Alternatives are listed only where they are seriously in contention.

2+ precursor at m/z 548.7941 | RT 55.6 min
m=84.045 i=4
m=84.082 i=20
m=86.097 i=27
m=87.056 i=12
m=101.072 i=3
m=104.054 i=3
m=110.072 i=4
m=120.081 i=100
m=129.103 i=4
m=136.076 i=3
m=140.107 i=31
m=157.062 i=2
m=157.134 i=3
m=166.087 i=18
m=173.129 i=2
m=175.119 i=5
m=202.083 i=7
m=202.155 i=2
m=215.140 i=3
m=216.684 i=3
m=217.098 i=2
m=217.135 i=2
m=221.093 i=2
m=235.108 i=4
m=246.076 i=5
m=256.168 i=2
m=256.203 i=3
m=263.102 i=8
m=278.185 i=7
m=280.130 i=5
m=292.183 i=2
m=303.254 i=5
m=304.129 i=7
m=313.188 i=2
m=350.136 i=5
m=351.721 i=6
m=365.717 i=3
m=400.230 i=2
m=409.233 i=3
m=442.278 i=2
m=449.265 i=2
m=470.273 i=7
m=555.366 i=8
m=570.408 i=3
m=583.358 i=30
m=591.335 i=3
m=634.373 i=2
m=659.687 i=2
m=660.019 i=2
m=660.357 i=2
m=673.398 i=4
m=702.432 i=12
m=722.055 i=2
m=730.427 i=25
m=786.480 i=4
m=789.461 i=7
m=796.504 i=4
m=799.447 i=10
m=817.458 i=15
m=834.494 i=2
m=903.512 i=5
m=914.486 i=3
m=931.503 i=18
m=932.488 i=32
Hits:
* K(+56.03)REIFSNF: likely
* (+56.03)-KREIFSNF: unlikely
Too few site-determining ions to place the modification firmly.
From protein: Na(+)/H(+) exchange regulatory cofactor NHE-RF2 (NHERF2, Q15599)
Location: 330-337
Peaks accounted for, assuming the first: 166.09: y1, 280.13: y2, 470.27: b3, 583.36: b4, 292.18: b4++, 730.43: b5, 365.72: b5++, 817.46: b6, 409.23: b6++, 931.50: b7, 263.10: y2-NH3, 350.14: y3-NH3, 799.45: b6-H2O, 400.23: b6-H2O++, 157.13: a1, 442.28: a3, 555.37: a4, 702.43: a5, 789.46: a6, 903.51: a7, 202.08: SN internal, 217.10: FS-H2O internal, 235.11: FS internal, 84.05: Imm-E-H2O, 86.10: Imm-L/I, 87.06: Imm-N, 120.08: Imm-F

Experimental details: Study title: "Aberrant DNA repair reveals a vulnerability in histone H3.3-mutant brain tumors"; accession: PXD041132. Organism: Homo sapiens. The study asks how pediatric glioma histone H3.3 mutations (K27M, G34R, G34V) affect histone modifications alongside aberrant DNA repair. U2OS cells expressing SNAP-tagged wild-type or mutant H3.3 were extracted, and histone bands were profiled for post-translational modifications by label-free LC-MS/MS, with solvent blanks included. Peptides were produced with trypsin as the protease. The instrument in this experiment was Q Exactive HF; ions were fragmented by HCD.